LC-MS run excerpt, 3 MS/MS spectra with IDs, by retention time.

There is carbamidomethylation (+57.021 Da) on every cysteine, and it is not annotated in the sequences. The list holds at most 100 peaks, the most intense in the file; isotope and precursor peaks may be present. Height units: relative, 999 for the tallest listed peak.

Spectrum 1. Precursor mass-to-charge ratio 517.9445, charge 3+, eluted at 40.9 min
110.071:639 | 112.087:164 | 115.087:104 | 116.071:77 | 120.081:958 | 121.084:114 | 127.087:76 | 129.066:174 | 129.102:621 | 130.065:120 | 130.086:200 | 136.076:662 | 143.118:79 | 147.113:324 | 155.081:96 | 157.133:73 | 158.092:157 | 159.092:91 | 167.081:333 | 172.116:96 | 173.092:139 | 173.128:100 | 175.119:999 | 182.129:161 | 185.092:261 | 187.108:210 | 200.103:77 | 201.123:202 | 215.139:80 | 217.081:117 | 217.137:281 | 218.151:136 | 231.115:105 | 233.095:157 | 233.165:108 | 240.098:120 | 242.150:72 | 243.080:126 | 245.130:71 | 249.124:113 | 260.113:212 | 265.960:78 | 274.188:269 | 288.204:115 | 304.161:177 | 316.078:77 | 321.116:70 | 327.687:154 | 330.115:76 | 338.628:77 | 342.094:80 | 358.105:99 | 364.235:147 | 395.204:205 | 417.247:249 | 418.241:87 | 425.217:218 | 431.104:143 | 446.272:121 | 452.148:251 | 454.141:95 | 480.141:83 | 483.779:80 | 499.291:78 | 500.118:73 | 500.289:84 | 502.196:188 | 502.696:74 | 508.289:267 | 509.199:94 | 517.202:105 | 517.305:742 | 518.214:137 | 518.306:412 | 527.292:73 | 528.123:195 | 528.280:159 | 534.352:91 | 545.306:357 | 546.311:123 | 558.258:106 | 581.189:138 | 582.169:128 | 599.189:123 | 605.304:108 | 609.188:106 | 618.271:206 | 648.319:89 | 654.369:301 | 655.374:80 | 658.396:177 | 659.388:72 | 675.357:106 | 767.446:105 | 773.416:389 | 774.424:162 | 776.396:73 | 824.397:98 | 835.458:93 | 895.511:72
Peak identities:
y1: 175.12
y4: 446.27
y6: 654.37
y6^2: 327.69
y7: 767.45
y8: 895.51
y9^2: 483.78
y1-NH3: 158.09
b2-NH3: 240.10
imm. H: 110.07
imm. R-NH3: 112.09
y6 isotope: 655.37
Sequences that fit:
1. QQSELAQLHASLAR | very likely, 90%
Theoretical neutral mass: 1550.8165 Da
Error: -3.1 ppm

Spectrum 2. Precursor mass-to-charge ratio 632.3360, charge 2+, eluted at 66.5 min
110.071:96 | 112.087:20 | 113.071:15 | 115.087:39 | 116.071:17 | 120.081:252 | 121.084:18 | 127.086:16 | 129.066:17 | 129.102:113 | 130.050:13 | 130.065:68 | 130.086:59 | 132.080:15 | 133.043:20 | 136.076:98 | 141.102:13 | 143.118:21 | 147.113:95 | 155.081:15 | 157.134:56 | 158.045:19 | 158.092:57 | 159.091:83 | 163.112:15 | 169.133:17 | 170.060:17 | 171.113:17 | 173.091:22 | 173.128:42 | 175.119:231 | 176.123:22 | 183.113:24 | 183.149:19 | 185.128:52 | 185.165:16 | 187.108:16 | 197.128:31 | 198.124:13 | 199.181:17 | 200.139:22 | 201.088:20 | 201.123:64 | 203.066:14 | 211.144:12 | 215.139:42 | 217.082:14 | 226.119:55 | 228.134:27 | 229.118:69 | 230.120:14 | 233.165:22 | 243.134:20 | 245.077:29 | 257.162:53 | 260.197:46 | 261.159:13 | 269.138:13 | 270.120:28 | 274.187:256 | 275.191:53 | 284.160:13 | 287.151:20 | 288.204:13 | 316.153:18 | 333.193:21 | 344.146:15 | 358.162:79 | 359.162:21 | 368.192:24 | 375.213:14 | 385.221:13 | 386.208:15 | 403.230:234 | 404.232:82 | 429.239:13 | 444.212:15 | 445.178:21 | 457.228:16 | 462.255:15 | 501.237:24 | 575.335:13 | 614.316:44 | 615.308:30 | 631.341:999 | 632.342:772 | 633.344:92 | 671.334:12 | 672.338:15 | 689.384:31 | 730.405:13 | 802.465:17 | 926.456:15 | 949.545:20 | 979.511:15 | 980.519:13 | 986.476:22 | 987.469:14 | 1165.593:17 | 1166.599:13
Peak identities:
y1: 147.11
y2: 260.20
y4: 462.26
y5: 575.34
y6: 689.38
y7: 802.47
y1-H2O: 129.10
y1-NH3: 130.09
b5-H2O: 671.33
b8-H2O: 986.48
a2: 287.15
prec^2: 632.34
imm. F: 120.08
imm. W: 159.09
imm. F isotope: 121.08
Sequences that fit:
1. QWFINISDIK | very likely, 90%
Theoretical neutral mass: 1262.6659 Da
Error: -6.7 ppm

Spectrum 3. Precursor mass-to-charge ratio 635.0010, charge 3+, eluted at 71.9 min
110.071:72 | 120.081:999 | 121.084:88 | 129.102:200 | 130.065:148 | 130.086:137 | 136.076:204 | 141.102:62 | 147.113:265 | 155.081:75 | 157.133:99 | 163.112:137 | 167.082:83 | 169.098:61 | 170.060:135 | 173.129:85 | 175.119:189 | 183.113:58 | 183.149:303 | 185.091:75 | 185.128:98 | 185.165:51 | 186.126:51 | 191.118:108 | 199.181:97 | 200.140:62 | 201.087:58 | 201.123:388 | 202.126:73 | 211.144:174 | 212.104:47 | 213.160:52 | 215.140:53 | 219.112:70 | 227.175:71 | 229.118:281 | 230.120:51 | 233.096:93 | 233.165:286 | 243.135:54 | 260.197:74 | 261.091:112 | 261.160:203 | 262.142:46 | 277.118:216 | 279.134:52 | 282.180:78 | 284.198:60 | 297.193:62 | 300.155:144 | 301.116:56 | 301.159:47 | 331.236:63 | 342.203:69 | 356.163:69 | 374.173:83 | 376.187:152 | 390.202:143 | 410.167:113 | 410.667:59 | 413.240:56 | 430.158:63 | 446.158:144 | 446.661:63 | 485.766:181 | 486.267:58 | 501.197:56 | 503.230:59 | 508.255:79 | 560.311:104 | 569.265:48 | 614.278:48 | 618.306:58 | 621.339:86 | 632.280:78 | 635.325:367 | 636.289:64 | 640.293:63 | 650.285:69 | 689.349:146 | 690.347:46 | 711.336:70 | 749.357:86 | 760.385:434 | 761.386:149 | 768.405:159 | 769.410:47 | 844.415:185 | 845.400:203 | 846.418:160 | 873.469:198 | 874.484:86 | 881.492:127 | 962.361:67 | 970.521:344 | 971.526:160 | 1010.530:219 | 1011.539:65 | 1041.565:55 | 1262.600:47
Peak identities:
y1: 147.11
y2: 260.20
y3: 331.24
y5: 560.31
y6: 689.35
y7: 760.39
y8: 873.47
y9: 970.52
y9^2: 485.77
y10: 1041.57
b2: 261.09
b3: 374.17
b5: 650.29
b6: 749.36
y1-H2O: 129.10
y1-NH3: 130.09
b3-H2O: 356.16
b4-H2O: 503.23
b5-H2O: 632.28
a2: 233.10
internal LAP: 282.18
internal VLA: 284.20
internal DAI: 300.16
internal NDA: 301.12
internal EVL: 342.20
internal FEV: 376.19
internal IFE: 390.20
internal EVLA: 413.24
internal AEND: 430.16
internal PLAEND: 640.29
imm. F: 120.08
imm. F isotope: 121.08
internal DAI isotope: 301.16
y9^2 isotope: 486.27
y6 isotope: 690.35
y7 isotope: 761.39
y9 isotope: 971.53
Sequences that fit:
1. EMIFEVLAPLAENDAIK | near certain, 99%
Theoretical neutral mass: 1901.9809 Da
Error: +0.2 ppm

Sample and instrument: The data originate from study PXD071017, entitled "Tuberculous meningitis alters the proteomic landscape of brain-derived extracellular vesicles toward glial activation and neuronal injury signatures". Sample origin: Oryctolagus cuniculus. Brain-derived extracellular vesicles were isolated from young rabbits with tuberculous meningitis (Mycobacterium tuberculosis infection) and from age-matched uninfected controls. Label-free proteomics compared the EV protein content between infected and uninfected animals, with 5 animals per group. Brain tissue EVs isolated by differential centrifugation and size exclusion chromatography; SDS solubilization, trypsin/LysC digestion, C18 desalting; nanoLC-MS/MS on Orbitrap Exploris 240, 110 min gradient, label-free. Sample conditions: material: brain-derived extracellular vesicles. Protease: trypsin. Recorded on Orbitrap Exploris 240.